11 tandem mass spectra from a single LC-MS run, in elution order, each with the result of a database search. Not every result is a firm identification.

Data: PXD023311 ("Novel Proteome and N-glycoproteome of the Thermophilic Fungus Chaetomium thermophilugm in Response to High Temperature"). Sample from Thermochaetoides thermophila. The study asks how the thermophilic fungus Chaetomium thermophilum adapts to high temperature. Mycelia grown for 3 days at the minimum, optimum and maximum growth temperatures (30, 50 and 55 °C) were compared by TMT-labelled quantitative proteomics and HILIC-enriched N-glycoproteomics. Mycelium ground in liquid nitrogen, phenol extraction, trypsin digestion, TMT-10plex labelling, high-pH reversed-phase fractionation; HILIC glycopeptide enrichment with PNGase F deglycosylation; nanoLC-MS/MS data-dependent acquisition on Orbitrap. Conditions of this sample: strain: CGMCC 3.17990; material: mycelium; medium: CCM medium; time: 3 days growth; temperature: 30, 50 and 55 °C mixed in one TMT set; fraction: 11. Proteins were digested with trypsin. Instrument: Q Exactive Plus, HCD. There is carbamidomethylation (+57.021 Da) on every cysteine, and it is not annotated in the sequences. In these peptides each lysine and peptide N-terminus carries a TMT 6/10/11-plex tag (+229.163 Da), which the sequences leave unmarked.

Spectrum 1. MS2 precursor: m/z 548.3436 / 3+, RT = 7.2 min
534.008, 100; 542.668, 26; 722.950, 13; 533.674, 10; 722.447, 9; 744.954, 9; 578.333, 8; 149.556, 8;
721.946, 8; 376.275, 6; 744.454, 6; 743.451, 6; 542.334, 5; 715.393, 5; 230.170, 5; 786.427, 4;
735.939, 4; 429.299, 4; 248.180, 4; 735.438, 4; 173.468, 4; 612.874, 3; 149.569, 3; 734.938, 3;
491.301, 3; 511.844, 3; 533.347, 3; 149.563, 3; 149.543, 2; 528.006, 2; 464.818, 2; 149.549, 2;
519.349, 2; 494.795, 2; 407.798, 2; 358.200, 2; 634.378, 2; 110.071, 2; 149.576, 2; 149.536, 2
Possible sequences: unknown

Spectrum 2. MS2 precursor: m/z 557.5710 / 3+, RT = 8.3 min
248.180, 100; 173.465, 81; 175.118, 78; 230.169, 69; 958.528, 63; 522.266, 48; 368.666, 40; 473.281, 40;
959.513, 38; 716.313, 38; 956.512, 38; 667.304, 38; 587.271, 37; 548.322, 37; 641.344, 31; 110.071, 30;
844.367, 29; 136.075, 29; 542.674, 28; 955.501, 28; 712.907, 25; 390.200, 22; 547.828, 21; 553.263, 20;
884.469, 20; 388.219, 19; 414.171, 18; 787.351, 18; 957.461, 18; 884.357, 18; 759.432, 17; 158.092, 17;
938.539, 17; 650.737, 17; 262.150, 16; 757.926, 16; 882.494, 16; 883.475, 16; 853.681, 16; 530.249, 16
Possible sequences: none found

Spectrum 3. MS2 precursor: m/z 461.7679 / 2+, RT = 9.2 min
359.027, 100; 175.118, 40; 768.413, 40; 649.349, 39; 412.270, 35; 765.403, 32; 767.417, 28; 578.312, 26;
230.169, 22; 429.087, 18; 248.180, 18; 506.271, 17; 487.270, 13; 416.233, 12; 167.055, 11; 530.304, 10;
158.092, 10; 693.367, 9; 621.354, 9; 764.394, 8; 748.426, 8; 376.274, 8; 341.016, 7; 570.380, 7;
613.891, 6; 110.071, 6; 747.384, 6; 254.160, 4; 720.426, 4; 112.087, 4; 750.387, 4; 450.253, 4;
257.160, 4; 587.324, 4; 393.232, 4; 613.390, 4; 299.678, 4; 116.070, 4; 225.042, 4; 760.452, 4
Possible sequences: no confident match

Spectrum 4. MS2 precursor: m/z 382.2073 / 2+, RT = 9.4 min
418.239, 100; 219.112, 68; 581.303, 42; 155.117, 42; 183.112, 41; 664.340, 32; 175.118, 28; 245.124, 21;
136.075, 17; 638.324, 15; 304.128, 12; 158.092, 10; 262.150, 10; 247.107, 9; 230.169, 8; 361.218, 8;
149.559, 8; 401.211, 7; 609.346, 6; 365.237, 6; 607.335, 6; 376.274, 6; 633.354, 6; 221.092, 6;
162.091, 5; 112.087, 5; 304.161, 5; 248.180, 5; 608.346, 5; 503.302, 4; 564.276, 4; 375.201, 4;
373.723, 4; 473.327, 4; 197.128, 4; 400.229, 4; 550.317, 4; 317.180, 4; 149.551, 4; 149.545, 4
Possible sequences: no peptide assigned

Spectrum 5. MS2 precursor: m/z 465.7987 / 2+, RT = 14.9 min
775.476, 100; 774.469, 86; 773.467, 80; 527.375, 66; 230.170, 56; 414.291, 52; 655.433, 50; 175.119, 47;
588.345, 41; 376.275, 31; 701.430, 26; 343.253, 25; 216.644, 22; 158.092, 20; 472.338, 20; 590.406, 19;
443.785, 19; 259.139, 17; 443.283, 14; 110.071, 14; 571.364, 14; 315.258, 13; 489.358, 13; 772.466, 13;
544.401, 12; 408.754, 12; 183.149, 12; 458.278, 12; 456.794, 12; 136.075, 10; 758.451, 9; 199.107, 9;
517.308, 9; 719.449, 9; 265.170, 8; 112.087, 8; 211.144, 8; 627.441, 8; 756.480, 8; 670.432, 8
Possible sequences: {"LALAASR": "40%"}
Assigned peaks:
775.476, 100 <n/a>; 774.469, 86 <n/a>; 773.467, 80 <n/a>; 527.375, 66 <b3>; 230.170, 56 <cleaved tag>; 414.291, 52 <b2>; 655.433, 50 <n/a>; 175.119, 47 <y1>;
588.345, 41 <y6>; 376.275, 31 <n/a>; 701.430, 26 <n/a>; 343.253, 25 <b1>; 216.644, 22 <n/a>; 158.092, 20 <y1-17>; 472.338, 20 <n/a>; 590.406, 19 <n/a>;
443.785, 19 <n/a>; 259.139, 17 <n/a>; 443.283, 14 <n/a>; 110.071, 14 <n/a>; 571.364, 14 <n/a>; 315.258, 13 <a1>; 489.358, 13 <n/a>; 772.466, 13 <n/a>;
544.401, 12 <n/a>; 408.754, 12 <n/a>; 183.149, 12 <n/a>; 458.278, 12 <n/a>; 456.794, 12 <parent-18^2+>; 136.075, 10 <n/a>; 758.451, 9 <n/a>; 199.107, 9 <n/a>;
517.308, 9 <y5>; 719.449, 9 <n/a>; 265.170, 8 <n/a>; 112.087, 8 <imm(R-17)>; 211.144, 8 <n/a>; 627.441, 8 <n/a>; 756.480, 8 <b6>; 670.432, 8 <n/a>

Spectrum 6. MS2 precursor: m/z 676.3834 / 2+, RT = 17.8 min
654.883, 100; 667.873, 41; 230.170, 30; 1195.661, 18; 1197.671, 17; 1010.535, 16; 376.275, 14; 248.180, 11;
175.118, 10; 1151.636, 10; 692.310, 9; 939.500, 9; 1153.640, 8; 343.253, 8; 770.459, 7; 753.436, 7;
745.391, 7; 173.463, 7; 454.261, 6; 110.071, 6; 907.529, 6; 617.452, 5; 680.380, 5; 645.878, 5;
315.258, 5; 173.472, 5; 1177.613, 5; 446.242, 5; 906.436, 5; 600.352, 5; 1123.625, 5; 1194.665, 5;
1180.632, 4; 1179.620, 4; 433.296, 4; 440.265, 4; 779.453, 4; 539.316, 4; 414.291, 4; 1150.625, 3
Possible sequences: unidentified

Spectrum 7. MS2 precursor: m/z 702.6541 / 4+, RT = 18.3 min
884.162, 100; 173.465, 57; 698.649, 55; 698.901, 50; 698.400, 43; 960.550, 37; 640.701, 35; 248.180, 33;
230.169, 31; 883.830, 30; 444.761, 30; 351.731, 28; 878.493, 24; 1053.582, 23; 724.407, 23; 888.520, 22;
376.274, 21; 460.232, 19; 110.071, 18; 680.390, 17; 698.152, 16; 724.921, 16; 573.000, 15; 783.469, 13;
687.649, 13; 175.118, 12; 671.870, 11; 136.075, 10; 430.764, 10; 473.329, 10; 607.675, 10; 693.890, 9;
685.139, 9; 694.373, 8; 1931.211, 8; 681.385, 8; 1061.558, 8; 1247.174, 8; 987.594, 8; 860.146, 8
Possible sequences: not identified

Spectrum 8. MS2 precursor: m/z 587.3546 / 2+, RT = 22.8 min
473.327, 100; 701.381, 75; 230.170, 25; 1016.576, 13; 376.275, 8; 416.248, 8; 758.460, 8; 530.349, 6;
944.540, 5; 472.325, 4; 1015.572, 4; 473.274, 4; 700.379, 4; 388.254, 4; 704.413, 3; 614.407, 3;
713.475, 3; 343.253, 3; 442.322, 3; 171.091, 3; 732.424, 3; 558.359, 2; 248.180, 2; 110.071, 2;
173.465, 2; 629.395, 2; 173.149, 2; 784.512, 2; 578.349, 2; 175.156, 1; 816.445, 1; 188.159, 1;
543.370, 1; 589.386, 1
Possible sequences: unassigned

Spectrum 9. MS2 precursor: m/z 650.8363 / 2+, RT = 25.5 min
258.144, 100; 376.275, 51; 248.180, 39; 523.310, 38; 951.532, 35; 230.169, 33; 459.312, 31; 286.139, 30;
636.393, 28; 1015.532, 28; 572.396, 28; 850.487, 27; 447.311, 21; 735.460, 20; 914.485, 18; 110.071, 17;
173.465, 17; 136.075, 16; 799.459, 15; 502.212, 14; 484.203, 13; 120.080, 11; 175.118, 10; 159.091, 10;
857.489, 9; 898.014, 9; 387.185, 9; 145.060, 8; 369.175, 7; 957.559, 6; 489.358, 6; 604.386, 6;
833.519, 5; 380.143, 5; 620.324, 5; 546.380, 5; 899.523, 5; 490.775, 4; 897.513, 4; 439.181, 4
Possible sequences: unknown

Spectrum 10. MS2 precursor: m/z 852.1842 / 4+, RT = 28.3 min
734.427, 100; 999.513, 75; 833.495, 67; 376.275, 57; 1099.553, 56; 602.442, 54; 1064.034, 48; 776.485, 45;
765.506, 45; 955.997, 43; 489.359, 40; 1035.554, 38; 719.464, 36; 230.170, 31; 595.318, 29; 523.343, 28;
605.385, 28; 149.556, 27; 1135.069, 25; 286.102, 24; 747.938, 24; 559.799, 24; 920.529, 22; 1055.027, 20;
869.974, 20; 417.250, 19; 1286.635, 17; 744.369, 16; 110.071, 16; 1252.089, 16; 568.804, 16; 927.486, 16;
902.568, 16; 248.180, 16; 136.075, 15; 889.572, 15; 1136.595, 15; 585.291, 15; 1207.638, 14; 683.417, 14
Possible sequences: no confident match

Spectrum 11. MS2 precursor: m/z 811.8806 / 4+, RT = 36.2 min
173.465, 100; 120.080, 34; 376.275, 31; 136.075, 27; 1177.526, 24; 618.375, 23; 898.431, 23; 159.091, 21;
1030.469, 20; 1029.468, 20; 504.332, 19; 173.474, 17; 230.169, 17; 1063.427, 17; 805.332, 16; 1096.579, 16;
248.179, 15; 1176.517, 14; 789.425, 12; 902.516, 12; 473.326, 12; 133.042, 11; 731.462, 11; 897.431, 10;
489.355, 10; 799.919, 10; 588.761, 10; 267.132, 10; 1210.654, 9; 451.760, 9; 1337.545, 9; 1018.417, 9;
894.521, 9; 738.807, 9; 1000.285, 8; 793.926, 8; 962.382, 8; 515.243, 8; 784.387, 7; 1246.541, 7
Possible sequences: unknown